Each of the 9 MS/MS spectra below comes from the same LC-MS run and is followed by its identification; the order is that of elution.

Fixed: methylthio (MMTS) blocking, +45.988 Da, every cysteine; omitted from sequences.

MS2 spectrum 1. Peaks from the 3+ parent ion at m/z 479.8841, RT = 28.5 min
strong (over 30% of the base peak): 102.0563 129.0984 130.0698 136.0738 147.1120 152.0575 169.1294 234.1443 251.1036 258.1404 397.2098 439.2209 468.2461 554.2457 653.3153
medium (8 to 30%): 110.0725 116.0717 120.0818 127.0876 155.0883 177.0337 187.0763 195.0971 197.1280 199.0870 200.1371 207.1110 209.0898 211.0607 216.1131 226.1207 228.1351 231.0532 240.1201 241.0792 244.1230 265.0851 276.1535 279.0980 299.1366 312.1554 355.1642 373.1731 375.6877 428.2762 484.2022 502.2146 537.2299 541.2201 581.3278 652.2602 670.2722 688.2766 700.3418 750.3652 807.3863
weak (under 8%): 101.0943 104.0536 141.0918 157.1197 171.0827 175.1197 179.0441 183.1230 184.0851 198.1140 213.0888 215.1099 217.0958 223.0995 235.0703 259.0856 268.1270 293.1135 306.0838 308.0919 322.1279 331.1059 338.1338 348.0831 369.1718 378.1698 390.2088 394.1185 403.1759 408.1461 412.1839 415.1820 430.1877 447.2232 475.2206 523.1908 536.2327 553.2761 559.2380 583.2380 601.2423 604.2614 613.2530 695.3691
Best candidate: DKEEEGPVDYEK (confidence 99%)
Calculated mass: 1436.6307 Da; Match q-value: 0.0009; Precursor neutral mass: 1436.630 Da
Assigned peaks: immonium E at 102.06, y2-NH3++ at 130.07, immonium Y at 136.07, y1 at 147.11, b2-H2O at 226.12, y2-H2O at 258.14, y2 at 276.15, int. PVD at 312.16, b3-H2O at 355.16, b3 at 373.17, y6++ at 375.69, y3 at 439.22, int. PVDY at 475.22, b4-H2O at 484.20, b4 at 502.21, y4-H2O at 536.23, y4 at 554.25, int. PVDYE at 604.26, b5-H2O at 613.25, y5 at 653.32, b6-H2O at 670.27, b6 at 688.28, y6 at 750.37, y7 at 807.39

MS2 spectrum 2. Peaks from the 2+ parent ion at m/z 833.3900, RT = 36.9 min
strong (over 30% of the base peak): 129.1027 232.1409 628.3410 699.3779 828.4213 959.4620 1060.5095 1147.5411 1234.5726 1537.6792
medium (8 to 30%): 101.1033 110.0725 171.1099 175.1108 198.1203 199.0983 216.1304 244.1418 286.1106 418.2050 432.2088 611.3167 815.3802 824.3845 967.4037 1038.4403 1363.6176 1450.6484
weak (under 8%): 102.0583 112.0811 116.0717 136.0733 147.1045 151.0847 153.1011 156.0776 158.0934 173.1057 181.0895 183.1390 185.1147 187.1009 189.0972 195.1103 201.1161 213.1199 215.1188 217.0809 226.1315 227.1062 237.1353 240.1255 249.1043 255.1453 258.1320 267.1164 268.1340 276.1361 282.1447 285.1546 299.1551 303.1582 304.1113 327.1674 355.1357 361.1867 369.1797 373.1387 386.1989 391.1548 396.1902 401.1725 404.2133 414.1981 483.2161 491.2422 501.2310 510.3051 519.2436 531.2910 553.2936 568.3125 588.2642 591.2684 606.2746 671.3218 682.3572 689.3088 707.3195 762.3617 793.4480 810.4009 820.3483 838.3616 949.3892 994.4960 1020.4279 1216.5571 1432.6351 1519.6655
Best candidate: KSSESSTMEAPLGEGR (confidence 99%)
Calculated mass: 1664.7676 Da; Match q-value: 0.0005; Precursor neutral mass: 1664.765 Da
Assigned peaks: y1-NH3 at 158.09, int. SE at 217.08, y2 at 232.14, b3-H2O at 285.15, int. SSE at 304.11, y3 at 361.19, a4 at 404.21, b4-H2O at 414.20, y4 at 418.21, b4 at 432.21, b5-H2O at 501.23, b5 at 519.24, y5 at 531.29, b6-H2O at 588.26, b6 at 606.27, y6-NH3 at 611.32, y6 at 628.34, y7-NH3 at 682.36, b7-H2O at 689.31, y7 at 699.38, b7 at 707.32, b8-H2O at 820.35, parent-H2O++ at 824.38, y8 at 828.42, b8 at 838.36, b9-H2O at 949.39, y9 at 959.46, b9 at 967.40, b10-H2O at 1020.43, b10 at 1038.44, y10 at 1060.51, y11 at 1147.54, y12-H2O at 1216.56, y12 at 1234.57, y13 at 1363.62, y14-H2O at 1432.64, y14 at 1450.65, y15-H2O at 1519.67, y15 at 1537.68

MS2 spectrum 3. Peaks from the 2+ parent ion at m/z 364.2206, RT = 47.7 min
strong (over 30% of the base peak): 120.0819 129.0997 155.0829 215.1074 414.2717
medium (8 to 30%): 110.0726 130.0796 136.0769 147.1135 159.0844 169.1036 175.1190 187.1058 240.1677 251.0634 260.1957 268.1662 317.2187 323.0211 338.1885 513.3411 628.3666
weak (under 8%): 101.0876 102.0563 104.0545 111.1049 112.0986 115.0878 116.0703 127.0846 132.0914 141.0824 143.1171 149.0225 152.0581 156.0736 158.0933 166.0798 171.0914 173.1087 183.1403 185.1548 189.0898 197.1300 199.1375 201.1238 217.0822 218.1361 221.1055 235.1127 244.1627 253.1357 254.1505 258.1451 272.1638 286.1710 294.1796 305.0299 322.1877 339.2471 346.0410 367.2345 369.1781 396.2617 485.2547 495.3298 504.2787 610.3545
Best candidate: VDVPGIK (confidence 99%)
Calculated mass: 726.4276 Da; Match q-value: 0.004; Precursor neutral mass: 726.427 Da
Assigned peaks: y1 at 147.11, a2 at 187.11, int. VPG at 254.15, y2 at 260.20, int. PGI at 268.17, y3 at 317.22, int. VPGI at 367.23, int. DVPG at 369.18, y4-H2O at 396.26, y4 at 414.27, y5 at 513.34, y6-H2O at 610.35, y6 at 628.37

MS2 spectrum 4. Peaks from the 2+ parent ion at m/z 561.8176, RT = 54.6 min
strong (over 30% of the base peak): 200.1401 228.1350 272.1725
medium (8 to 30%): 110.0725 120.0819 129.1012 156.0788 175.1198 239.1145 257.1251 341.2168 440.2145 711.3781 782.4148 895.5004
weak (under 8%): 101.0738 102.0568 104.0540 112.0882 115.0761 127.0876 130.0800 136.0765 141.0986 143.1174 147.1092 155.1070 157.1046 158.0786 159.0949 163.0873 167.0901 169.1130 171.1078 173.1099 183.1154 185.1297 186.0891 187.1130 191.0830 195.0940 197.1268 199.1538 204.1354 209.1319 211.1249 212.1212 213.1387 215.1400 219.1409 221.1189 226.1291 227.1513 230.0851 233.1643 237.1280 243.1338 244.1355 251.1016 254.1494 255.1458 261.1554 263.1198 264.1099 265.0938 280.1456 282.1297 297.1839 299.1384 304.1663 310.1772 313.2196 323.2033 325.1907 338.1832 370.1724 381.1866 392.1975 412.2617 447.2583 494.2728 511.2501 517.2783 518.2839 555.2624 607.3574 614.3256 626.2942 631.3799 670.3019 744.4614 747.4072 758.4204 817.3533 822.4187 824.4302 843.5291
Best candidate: NILAPGVADPR (confidence 99%)
Calculated mass: 1121.6193 Da; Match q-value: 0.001; Precursor neutral mass: 1121.621 Da
Assigned peaks: immonium R-NH3 at 112.09, y1 at 175.12, int. LA at 185.13, a2 at 200.14, b2 at 228.14, int. PGV at 254.15, y2-NH3 at 255.15, y2 at 272.17, a3 at 313.22, b3-H2O at 323.20, b3 at 341.22, y3-NH3 at 370.17, b4 at 412.26, int. PGVAD at 440.21, y6 at 614.33, y7 at 711.38, y8 at 782.41, y9 at 895.50

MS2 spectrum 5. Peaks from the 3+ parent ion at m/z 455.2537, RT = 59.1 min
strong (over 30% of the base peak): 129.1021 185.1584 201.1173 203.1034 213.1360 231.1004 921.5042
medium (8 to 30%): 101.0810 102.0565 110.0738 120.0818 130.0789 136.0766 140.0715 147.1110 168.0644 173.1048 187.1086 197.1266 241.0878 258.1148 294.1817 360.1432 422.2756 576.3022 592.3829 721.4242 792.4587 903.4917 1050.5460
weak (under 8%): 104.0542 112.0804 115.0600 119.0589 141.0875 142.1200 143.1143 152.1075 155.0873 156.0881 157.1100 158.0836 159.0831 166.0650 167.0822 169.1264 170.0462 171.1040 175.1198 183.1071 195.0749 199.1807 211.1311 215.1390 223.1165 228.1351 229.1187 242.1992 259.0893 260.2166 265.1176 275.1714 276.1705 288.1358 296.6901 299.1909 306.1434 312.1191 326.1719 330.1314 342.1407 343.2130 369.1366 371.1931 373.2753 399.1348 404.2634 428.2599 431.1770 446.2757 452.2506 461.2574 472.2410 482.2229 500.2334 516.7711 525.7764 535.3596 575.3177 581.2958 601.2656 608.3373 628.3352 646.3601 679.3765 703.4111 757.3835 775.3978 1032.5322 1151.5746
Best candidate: VLTEEAEGLKFK (confidence 99%)
Calculated mass: 1362.7395 Da; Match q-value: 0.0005; Precursor neutral mass: 1362.739 Da
Assigned peaks: immonium F at 120.08, y1-H2O at 129.10, y1 at 147.11, y2-H2O at 276.17, y2 at 294.18, y5++ at 296.69, int. EEA-H2O at 312.12, int. EEA at 330.13, int. AEGL at 371.19, y3-H2O at 404.26, y3 at 422.28, int. TEEA at 431.18, int. GLKF at 446.28, y8-H2O++ at 452.25, y8++ at 461.26, y9-H2O++ at 516.77, y9++ at 525.78, y4 at 535.36, y10++ at 576.30, y5 at 592.38, y6-H2O at 703.41, y6 at 721.42, y7 at 792.46, y8-H2O at 903.49, y8 at 921.50, y9-H2O at 1032.53, y9 at 1050.55

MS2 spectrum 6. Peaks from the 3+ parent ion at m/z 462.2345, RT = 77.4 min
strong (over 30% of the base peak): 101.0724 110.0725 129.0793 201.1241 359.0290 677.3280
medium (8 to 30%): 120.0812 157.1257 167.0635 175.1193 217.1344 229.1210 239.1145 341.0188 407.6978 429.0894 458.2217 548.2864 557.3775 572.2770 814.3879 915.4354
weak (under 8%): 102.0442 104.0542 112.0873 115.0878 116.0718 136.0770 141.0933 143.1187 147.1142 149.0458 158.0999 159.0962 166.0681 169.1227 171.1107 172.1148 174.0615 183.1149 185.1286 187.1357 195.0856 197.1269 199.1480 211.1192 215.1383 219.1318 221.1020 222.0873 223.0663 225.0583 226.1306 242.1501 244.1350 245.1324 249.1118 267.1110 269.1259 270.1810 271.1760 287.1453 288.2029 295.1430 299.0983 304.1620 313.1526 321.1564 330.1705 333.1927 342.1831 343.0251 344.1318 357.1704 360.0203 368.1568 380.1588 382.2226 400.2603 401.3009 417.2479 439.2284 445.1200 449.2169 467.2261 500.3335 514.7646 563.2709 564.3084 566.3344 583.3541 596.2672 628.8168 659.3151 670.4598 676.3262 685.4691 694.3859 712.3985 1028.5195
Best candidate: GALDITHEMLER (confidence 99%)
Calculated mass: 1383.6816 Da; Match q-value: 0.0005; Precursor neutral mass: 1383.682 Da
Assigned peaks: a2 at 101.07, immonium M at 104.05, immonium H at 110.07, immonium R-NH3 at 112.09, y1 at 175.12, b3 at 242.15, y2 at 304.16, int. THE at 368.16, y6++ at 407.70, y3 at 417.25, y7-H2O++ at 449.22, y7++ at 458.22, int. DITH at 467.23, y8++ at 514.76, y4 at 548.29, y9-H2O++ at 563.27, y9++ at 572.28, y10++ at 628.82, y5-H2O at 659.32, y5 at 677.33, y6 at 814.39, y7 at 915.44, y8 at 1028.52

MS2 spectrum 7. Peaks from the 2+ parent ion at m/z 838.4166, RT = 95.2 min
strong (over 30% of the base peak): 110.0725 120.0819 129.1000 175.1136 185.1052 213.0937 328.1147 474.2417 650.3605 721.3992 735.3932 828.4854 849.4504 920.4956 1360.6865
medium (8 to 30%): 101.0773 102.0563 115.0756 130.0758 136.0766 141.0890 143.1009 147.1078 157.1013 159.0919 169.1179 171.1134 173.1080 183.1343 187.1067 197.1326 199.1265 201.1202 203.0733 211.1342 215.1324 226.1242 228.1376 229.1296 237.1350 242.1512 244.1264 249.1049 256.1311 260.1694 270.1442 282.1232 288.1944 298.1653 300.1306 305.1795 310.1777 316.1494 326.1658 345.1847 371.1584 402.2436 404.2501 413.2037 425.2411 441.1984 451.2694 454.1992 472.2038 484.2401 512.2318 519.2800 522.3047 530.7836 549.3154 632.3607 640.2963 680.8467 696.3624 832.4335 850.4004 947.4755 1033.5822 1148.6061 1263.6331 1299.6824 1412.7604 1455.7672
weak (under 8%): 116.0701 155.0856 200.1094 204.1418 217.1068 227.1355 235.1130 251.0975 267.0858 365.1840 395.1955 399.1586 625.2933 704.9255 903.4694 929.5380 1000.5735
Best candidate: SDIPDDLAQAQAYIR (confidence 99%)
Calculated mass: 1674.8213 Da; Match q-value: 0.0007; Precursor neutral mass: 1674.819 Da
Assigned peaks: immonium Y at 136.08, b3 at 316.15, int. PDD at 328.11, b4-H2O at 395.20, b4 at 413.20, int. DIPD at 441.20, y3 at 451.27, int. PDDLA at 512.23, y4 at 522.30, int. PDDLAQ at 640.30, y5 at 650.36, y12++ at 680.85, y6 at 721.40, y7-NH3 at 832.43, y7 at 849.45, y8-NH3 at 903.47, y8 at 920.50, y9 at 1033.58, y10 at 1148.61, y11 at 1263.63, y12 at 1360.69, y13-H2O at 1455.77

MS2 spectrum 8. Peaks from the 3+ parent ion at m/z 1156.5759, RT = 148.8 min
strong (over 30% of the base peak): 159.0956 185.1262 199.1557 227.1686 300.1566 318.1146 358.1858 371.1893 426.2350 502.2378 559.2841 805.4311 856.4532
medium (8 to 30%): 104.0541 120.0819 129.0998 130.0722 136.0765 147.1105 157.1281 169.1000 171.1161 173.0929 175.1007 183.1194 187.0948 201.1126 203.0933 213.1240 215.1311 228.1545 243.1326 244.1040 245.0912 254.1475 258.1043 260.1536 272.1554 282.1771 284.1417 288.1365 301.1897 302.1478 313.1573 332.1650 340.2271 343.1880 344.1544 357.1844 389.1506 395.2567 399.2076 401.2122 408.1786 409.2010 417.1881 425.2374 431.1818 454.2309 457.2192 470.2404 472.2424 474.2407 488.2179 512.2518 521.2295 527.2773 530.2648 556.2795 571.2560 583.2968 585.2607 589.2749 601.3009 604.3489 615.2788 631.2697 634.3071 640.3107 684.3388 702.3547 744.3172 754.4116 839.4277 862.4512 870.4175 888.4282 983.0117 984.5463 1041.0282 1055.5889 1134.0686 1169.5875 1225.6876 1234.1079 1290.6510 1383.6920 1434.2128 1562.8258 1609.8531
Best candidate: LADAMVTWIEAWDELNPTGEGLAKPSISNGPGK (confidence 99%)
Calculated mass: 3466.7079 Da; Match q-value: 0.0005; Precursor neutral mass: 3466.706 Da
Assigned peaks: immonium M at 104.05, y1 at 147.11, b2 at 185.13, b3 at 300.16, y3 at 301.19, int. DAM at 318.11, int. MVT at 332.17, b4 at 371.19, int. ADAM at 389.15, int. LNPT at 426.24, int. ELNP at 454.23, a5 at 474.24, b5 at 502.24, int. TWIE at 530.26, y6 at 559.28, b6-H2O at 583.30, b6 at 601.30, y13-H2O++ at 604.35, b7-H2O at 684.34, b7 at 702.35, y17++ at 805.43, y9-NH3 at 839.43, y9 at 856.45, y18++ at 862.45, b8-H2O at 870.42, b8 at 888.43, y10 at 984.55, y21++ at 1041.03, y11 at 1055.59, y22++ at 1134.07, y23++ at 1169.59, y13 at 1225.69, y24++ at 1234.11, y25++ at 1290.65, y26++ at 1383.69, y27++ at 1434.21, y17 at 1609.85

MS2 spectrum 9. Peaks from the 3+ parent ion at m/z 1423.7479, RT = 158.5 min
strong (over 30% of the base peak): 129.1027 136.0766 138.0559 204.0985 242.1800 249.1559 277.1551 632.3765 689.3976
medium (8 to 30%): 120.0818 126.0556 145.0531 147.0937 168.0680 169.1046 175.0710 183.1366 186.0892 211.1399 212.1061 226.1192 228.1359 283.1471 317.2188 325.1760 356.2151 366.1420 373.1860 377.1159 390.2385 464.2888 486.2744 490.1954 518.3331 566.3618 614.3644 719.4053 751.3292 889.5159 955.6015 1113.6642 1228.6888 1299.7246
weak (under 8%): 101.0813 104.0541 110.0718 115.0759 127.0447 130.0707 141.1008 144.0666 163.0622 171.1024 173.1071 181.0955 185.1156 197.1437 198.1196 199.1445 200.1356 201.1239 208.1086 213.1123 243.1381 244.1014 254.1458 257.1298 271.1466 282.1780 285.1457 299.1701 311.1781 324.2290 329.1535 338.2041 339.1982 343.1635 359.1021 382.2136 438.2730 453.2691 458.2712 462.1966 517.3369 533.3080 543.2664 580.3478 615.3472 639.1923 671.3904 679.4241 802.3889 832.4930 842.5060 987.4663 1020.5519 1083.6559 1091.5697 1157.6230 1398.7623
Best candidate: YIIKNPLLGAGAVYLDNIGNLQCPNAVLQHMSIPQFLGK (confidence 90%)
Calculated mass: 4268.2312 Da; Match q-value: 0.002; Precursor neutral mass: 4268.222 Da
Assigned peaks: immonium M at 104.05, immonium H at 110.07, immonium F at 120.08, y1-H2O at 129.10, immonium Y at 136.08, int. GAG at 186.09, int. GAV at 228.14, b2 at 277.16, int. LGAG at 299.17, y3 at 317.22, int. PLL at 324.23, int. LDN at 343.16, b6-H2O++ at 356.22, int. PQF at 373.19, b3 at 390.24, int. NPLL at 438.27, y4 at 464.29, int. IPQF at 486.27, b4 at 518.33, b5-H2O at 614.36, b5-NH3 at 615.35, b5 at 632.38, y6 at 689.40, b7 at 842.51, y8 at 889.52, b8 at 955.60, y9 at 1020.55, b10 at 1083.66, y10 at 1157.62, y12 at 1398.76

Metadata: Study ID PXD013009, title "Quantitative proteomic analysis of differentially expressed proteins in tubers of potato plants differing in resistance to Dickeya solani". Organism(s): Solanum tuberosum. Lyophilized tuber tissue solubilized in ammonium bicarbonate/SDS, acetone precipitated, Lys-C and trypsin digested; nanoACQUITY BEH C18 nano-LC (5-35% acetonitrile, 180 min) coupled to Q Exactive, data-dependent MS/MS. Experimental condition: material: tuber tissue. The proteins had been digested by trypsin. The mass spectrometer was Q Exactive.